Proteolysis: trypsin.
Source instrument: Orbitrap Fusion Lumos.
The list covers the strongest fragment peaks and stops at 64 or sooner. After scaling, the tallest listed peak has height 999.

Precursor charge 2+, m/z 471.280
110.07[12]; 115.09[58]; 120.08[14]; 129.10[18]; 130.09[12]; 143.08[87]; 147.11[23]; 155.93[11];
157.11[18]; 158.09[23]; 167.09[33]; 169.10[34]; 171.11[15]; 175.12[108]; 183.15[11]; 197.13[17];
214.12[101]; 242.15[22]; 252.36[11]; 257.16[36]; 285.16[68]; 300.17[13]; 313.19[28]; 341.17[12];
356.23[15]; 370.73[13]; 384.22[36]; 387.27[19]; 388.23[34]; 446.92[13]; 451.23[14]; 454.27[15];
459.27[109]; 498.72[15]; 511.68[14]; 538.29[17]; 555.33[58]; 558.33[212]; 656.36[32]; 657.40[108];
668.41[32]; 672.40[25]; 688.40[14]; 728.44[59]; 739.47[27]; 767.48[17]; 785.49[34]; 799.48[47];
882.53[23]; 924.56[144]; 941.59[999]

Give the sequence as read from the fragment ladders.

The precursor, m/z 471.280 with charge state 2+, has neutral mass 940.545 Da.

Take water plus a proton (19.018) as the start and read the y series from the C-terminus:
y1 175.12: +156.10 = R
y? 388.23: +213.11 = a gap that may be G + R, or N + V (this step gives no order)
y? 459.27: +71.04 = A
y? 558.33: +99.06 = V
y? 657.40: +99.07 = V
y? 728.44: +71.04 = A
y? 799.48: +71.04 = A
Last y ion to MH+: 142.07 = perhaps A + A

b ladder from the N-terminus, baseline proton = 1.007:
b2 143.08: +142.07 = perhaps A + A
b3 214.12: +71.04 = A
b4 285.16: +71.04 = A
b5 384.22: +99.06 = V

Together the steps give [gap 142.07]AAVVA[gap 213.11]R, with each open stretch written as its mass.

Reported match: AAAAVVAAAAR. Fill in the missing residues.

Gap 142.07 -> AA (142.074)
Gap 213.11 -> AAA (213.111)
Its calculated mass is 940.545 Da, and the precursor gives 940.545.

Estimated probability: 99%
Ion assignments: y6 = 558.33; y5 = 459.27; y1 = 175.12; y7 = 657.40; b3 = 214.12; b2 = 143.08; b4 = 285.16; y8 = 728.44; a2 = 115.09; y9 = 799.48; a4 = 257.16; b5 = 384.22; y4 = 388.23; int(AAAV) = 313.19; y1-17 = 158.09; int(AAV) = 242.15; y1-18 = 157.11; a5 = 356.23; y3-17 = 300.17